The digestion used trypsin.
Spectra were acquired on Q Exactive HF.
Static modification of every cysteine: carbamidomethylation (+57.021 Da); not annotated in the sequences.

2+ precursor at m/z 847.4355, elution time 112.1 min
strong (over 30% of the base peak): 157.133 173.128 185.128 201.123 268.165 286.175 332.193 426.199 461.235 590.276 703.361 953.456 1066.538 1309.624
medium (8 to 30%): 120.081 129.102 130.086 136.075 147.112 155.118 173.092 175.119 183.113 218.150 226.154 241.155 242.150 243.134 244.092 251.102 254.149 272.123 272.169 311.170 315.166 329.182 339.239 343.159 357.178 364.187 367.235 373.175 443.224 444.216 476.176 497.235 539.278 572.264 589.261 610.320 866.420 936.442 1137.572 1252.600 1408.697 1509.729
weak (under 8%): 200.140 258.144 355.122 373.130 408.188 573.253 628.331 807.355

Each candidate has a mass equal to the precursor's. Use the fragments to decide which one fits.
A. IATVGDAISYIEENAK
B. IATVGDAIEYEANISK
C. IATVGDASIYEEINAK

It's A: IATVGDAISYIEENAK. How many b and y ions match? 17 for A, 11 for B and 14 for C.

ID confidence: 99%
Annotated peaks:
mz,ion
953.456,y8
268.165,b3-H2O
185.128,b2
1309.624,y12
286.175,b3
590.276,y5
703.361,y6
461.235,y4
157.133,a2
1066.538,y9
332.193,y3
201.123,y2-NH3
866.420,y7
1137.572,y10
173.092,int AT
136.075,imm(Y)
129.102,y1-H2O
315.166,y3-NH3
244.092,int EN
147.112,y1
1252.600,y11
443.224,y4-H2O
367.235,b4-H2O
1408.697,y13
610.320,b7-H2O
539.278,b6-H2O
357.178,int GDAI
329.182,int ATVG
272.123,int VGD
343.159,int VGDA
218.150,y2
572.264,y5-H2O
243.134,int IE
364.187,int ISY
130.086,y1-NH3
251.102,int SY
1509.729,y14
373.175,int TVGD
200.140,y2-H2O
573.253,y5-NH3
355.122,int EEN-H2O
373.130,int EEN
628.331,b7
258.144,int TVG